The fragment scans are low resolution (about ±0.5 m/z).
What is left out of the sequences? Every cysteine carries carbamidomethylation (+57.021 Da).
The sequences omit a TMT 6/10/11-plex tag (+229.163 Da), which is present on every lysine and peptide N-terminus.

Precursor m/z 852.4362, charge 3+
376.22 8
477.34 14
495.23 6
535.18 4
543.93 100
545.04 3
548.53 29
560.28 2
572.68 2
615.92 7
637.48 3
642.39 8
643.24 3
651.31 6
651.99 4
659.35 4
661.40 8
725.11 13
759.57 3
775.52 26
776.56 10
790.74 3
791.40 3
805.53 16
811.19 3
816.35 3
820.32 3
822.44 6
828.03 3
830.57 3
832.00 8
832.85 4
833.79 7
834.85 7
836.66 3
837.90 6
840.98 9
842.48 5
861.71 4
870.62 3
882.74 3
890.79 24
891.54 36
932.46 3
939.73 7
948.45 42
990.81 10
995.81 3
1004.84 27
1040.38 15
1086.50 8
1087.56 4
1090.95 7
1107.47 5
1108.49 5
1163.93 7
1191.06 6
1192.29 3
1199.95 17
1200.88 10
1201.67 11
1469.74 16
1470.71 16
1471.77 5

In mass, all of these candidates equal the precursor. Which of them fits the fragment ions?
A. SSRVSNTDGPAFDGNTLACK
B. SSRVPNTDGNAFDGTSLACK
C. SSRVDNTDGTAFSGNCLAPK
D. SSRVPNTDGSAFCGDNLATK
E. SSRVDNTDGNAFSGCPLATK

Option D. A count of matched b and y ions gives 10 for A, 10 for B, 9 for C, 22 for D and 14 for E.

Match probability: 0.99
Assignments: y2 = 477.34; y3 = 548.53; y4 = 661.40; y5 = 775.52; y8 = 1107.47; y12 = 1469.74; b3 = 560.28; b4 = 659.35; b6 = 870.62; b8 = 1086.50; b8(2+) = 543.93; b10(2+) = 615.92; b11(2+) = 651.31; b12(2+) = 725.11; b17(2+) = 1004.84; b18(2+) = 1040.38; b4-17 or b11-18(2+) = 642.39; b15(2+) or y6 = 890.79; y5 M+1 = 776.56; b8 M+1 = 1087.56; y12 M+1 = 1470.71